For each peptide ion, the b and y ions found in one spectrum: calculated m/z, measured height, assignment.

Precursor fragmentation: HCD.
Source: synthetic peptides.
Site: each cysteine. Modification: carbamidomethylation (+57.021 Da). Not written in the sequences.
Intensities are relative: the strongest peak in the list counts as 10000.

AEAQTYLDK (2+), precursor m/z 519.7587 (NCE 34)
147.113; 6011 y1 | 201.087; 9780 b2 | 262.140; 3181 y2 | 272.124; 1459 b3 | 375.224; 2013 y3 | 538.287; 2405 y4 | 639.335; 5122 y5 | 767.393; 2266 y6 |
838.430; 10000 y7 | 967.473; 803 y8

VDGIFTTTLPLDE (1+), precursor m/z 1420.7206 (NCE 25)
263.087; 194 y2 | 272.124; 131 b3 | 376.171; 112 y3 | 385.208; 619 b4 | 473.224; 10000 y4 | 532.277; 1053 b5 | 586.308; 3494 y5 | 633.324; 1103 b6 |
687.356; 482 y6 | 734.372; 1052 b7 | 788.404; 747 y7 | 835.420; 2559 b8 | 889.451; 745 y8 | 948.504; 4485 b9 | 1036.520; 471 y9 | 1045.556; 269 b10 |
1158.641; 194 b11 | 1206.625; 87 y11 | 1273.667; 224 b12

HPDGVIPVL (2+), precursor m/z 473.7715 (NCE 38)
132.102; 7012 y1 | 231.170; 1713 y2 | 235.119; 4988 b2 | 328.223; 1287 y3 | 407.167; 586 b4 | 506.236; 6514 b5 | 619.320; 10000 b6 | 716.373; 455 b7

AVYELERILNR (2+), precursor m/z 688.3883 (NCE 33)
171.113; 2986 b2 | 175.119; 10000 y1 | 289.162; 1892 y2 | 334.176; 1543 b3 | 336.219; 4309 y5++ | 402.246; 1383 y3 | 457.283; 3481 y7++ | 463.219; 1310 b4 |
515.330; 1676 y4 | 521.804; 1207 y8++ | 603.336; 2712 y9++ | 861.446; 1151 b7 | 1087.615; 1624 b9 | 1201.658; 3064 b10

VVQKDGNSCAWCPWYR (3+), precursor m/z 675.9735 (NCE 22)
199.144; 2285 b2 | 311.161; 2358 y4++ | 327.203; 1512 b3 | 338.182; 388 y2 | 391.176; 2295 y5++ | 484.216; 2756 y6++ | 494.729; 428 b9++ | 530.248; 1449 b10++ |
621.314; 10000 y4 | 623.288; 2991 b11++ | 703.303; 2700 b12++ | 781.345; 7026 y5 | 850.359; 1305 y13++ | 914.388; 4963 y14++ | 963.922; 512 y15++ | 967.424; 4314 y6 |
1038.461; 1993 y7 | 1059.489; 3196 b10 | 1245.568; 512 b11

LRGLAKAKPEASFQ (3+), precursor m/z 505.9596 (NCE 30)
147.076; 6309 y1 | 270.192; 273 b2 | 294.145; 1381 y2 | 320.219; 88 b6++ | 327.214; 38 b3 | 355.737; 213 b7++ | 381.177; 36 y3 | 419.785; 672 b8++ |
440.298; 255 b4 | 468.311; 114 b9++ | 511.335; 735 b5 | 532.832; 674 b10++ | 568.351; 1718 b11++ | 595.332; 50 y11++ | 611.867; 7236 b12++ | 639.430; 464 b6 |
678.309; 151 y6 | 685.401; 10000 b13++ | 710.467; 387 b7 | 806.404; 51 y7 | 838.562; 448 b8 | 877.441; 68 y8 | 1135.695; 32 b11

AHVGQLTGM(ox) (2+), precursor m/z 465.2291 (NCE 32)
166.053; 9673 y1 | 209.103; 6548 b2 | 223.075; 10000 y2 | 247.130; 132 b5++ | 303.672; 56 b6++ | 308.172; 3967 b3 | 324.122; 2515 y3 | 354.195; 238 b7++ |
365.193; 1262 b4 | 382.706; 130 b8++ | 437.206; 349 y4 | 493.252; 4641 b5 | 606.336; 3406 b6 | 707.383; 1149 b7 | 721.355; 105 y7 | 764.405; 1203 b8

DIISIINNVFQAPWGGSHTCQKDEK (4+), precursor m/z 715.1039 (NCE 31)
147.113; 690 y1 | 229.118; 4641 b2 | 342.202; 2236 b3 | 429.234; 1129 b4 | 510.565; 2401 y13+++ | 623.778; 481 y11++ | 716.817; 884 y12++ | 765.344; 10000 y13++ |
800.862; 4219 y14++ | 864.892; 1676 y15++ | 938.426; 7100 y16++ | 982.557; 856 b9 | 987.960; 1100 y17++ | 1045.473; 1711 y8 | 1102.003; 1410 y19++ | 1158.545; 687 y20++

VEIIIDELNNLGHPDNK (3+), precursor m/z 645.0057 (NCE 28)
147.113; 636 y1 | 229.118; 10000 b2 | 261.156; 2457 y2 | 342.202; 4709 b3 | 376.183; 240 y3 | 455.286; 1332 b4 | 473.235; 4170 y4 | 504.746; 236 y9++ |
561.289; 332 y10++ | 610.294; 735 y5 | 625.810; 1309 y11++ | 667.316; 1837 y6 | 683.323; 3076 y12++ | 739.865; 6729 y13++ | 780.400; 965 y7 | 796.407; 4751 y14++ |
812.440; 687 b7 | 852.949; 5225 y15++ | 894.443; 1687 y8 | 917.471; 737 y16++ | 1008.486; 1613 y9 | 1121.570; 329 y10 | 1250.612; 270 y11 | 1365.639; 767 y12 |
1478.723; 232 y13